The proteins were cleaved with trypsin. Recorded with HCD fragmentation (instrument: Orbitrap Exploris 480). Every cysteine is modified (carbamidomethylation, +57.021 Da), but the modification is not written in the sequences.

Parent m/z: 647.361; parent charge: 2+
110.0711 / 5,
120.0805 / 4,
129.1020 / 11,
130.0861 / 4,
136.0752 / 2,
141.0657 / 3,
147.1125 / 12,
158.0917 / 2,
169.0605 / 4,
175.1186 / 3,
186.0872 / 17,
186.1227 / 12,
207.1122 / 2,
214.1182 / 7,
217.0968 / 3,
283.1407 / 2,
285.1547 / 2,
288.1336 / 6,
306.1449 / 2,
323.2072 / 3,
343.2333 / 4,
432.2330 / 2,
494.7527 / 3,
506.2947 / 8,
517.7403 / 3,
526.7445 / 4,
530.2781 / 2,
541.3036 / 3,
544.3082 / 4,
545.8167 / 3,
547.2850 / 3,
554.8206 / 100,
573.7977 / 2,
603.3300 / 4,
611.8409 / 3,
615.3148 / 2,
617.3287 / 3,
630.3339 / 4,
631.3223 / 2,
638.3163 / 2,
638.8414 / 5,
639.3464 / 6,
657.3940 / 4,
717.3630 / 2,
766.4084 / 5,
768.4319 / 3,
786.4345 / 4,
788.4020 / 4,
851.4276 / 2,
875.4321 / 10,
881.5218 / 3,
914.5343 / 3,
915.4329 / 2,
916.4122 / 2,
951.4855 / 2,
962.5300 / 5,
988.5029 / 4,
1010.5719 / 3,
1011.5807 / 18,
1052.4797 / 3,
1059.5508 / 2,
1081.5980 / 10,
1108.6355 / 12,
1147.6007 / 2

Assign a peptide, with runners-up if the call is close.
ANPPKEIGGSPVK, probability 99%

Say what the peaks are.
y11++ at 554.8206; y10+ at 1011.5807; b2+ at 186.0872; y11+ at 1108.6355; y1+ at 147.1125; y1-H2O+ at 129.1020; y10++ at 506.2947; precursor-NH3++ iso1 at 639.3464; precursor-NH3++ at 638.8414; y8+ at 786.4345; b2-NH3+ at 169.0605; y1-NH3+ at 130.0861; y3+ at 343.2333; y6+ at 544.3082; y12-NH3++ at 603.3300; y7+ at 657.3940; y12++ at 611.8409; y9+ at 914.5343; int(PPK) at 323.2072; y11-H2O++ at 545.8167; a2+ at 158.0917; b10+ at 951.4855; b3+ at 283.1407; b12+ at 1147.6007

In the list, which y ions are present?
y1, y3, y6, y7, y8, y9, y10, y11 and y12.

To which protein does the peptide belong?
Phospho-sugar mutase (DWX27_08045, A0AAQ0LQ34, Bacteroides intestinalis), residues 482 to 494; it is shared, with other genes numbering 6.

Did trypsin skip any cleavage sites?
1: after K5.

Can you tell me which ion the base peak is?
m/z 554.8206 is labelled y11++, which refers to the last 11 residues (PPKEIGGSPVK), charge 2+.